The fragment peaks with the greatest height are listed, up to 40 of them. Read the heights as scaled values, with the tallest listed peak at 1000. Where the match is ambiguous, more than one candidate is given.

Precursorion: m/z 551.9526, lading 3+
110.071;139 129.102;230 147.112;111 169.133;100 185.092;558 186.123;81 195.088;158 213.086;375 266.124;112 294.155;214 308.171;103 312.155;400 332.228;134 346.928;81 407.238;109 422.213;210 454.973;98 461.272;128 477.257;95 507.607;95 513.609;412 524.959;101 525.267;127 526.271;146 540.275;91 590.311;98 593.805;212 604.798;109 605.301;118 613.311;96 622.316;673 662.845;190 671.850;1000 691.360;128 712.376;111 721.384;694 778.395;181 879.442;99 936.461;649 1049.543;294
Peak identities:
mz,ion
110.071,imm H
129.102,y1-H2O
147.112,y1
185.092,a2
186.123,internal-GK
195.088,internal-GH
213.086,b2
294.155,internal-VGH
308.171,internal-GHL
312.155,b3
332.228,y3
407.238,internal-VGHL
461.272,y4
513.609,y15^3+
590.311,y5
593.805,y11^2+
605.301,b6
613.311,y12-H2O^2+
622.316,y12^2+
662.845,y13-H2O^2+
671.850,y13^2+
691.360,y6
712.376,y14-H2O^2+
721.384,y14^2+
778.395,y7
879.442,y8
936.461,y9
1049.543,y10
Ranking:
1. DPVVGHLGTSTEEGKK 0.99
Modified residues: none | Elemental formula: C70H116N20O26 | Theoretical neutral mass: 1652.8370 Da | Mass error: -0.6 ppm | Source protein: tRNA (guanine-N(7)-)-methyltransferase (METTL1, Q9UBP6) | Protein positions: 228-243

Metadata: organism=Homo sapiens. Fragmentation = HCD.